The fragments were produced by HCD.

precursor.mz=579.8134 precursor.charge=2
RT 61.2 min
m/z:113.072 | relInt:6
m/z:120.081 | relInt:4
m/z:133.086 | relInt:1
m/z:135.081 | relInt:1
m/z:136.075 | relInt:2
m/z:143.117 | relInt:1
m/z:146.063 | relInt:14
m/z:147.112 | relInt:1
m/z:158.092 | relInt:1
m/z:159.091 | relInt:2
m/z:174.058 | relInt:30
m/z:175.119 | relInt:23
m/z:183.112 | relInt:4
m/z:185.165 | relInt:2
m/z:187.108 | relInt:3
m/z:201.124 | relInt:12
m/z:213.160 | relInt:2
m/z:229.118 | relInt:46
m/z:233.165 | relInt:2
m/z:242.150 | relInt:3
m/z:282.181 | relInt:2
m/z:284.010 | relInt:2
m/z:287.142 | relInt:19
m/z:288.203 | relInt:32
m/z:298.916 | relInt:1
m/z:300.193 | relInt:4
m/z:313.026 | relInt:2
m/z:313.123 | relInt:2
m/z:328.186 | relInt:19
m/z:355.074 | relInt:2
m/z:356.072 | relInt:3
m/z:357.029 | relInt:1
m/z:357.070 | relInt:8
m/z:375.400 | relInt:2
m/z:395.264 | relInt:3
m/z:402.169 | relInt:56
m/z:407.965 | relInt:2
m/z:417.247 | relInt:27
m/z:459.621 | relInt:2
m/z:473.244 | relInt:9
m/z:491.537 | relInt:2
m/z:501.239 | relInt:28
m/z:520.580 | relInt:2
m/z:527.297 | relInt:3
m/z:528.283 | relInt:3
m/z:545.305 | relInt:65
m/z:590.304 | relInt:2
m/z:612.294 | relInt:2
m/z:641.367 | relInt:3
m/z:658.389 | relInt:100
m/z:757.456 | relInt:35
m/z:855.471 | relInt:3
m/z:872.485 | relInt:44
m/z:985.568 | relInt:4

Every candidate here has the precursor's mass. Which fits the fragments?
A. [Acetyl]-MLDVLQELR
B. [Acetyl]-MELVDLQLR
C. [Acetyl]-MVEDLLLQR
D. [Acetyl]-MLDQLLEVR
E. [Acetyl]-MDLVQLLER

[Acetyl]-MLDVLQELR, candidate A.

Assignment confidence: high, 99%
Peak assignments:
146.06	a_1
158.09	y_1-17
174.06	b_1
175.12	y_1
185.17	VL-28 internal
201.12	LD-28 internal
213.16	VL internal
229.12	LD internal
242.15	LQ internal
287.14	b_2
288.20	y_2
328.19	LDV internal
402.17	b_3
417.25	y_3
473.24	a_4
501.24	b_4
527.30	y_4-18
528.28	y_4-17
545.31	y_4
641.37	y_5-17
658.39	y_5
757.46	y_6
872.49	y_7
985.57	y_8